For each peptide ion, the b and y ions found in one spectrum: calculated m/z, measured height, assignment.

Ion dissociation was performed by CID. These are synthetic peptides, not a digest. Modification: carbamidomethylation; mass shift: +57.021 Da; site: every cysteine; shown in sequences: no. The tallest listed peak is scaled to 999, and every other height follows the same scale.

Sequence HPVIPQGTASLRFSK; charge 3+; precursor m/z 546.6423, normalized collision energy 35
235.119	70	b2
336.695	10	b6²⁺
365.206	20	b7²⁺
369.219	20	y6²⁺
381.213	10	y3
404.737	30	y7²⁺
415.730	10	b8²⁺
447.271	50	b4
455.261	30	y8²⁺
483.772	20	y9²⁺
494.764	50	b10²⁺
537.314	50	y4
596.328	340	y11²⁺
629.357	10	b12²⁺
650.398	30	y5
652.870	190	y12²⁺
672.383	30	b6
702.891	220	b13²⁺
729.404	20	b7
737.430	180	y6
746.407	100	b14²⁺
750.930	999	y14²⁺
808.468	60	y7
966.537	40	y9
1191.648	40	y11

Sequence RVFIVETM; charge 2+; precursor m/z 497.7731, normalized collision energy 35
150.058	240	y1
251.106	679	y2
380.149	559	y3
403.245	40	b3
423.248	999	b7²⁺
479.217	799	y4
516.329	400	b4
615.398	999	b5
739.370	440	y6
744.440	999	b6
845.488	919	b7

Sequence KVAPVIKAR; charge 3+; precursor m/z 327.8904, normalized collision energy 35
175.119	70	y1
187.629	40	y3²⁺
228.171	30	b2
244.171	70	y4²⁺
246.156	110	y2
293.705	20	y5²⁺
299.208	40	b3
304.710	20	b6²⁺
342.232	390	y6²⁺
368.758	20	b7²⁺
374.251	210	y3
377.750	450	y7²⁺
396.261	30	b4
404.276	20	b8²⁺
427.285	999	y8²⁺
487.335	90	y4
495.329	50	b5
586.404	10	y5
608.413	20	b6
683.456	20	y6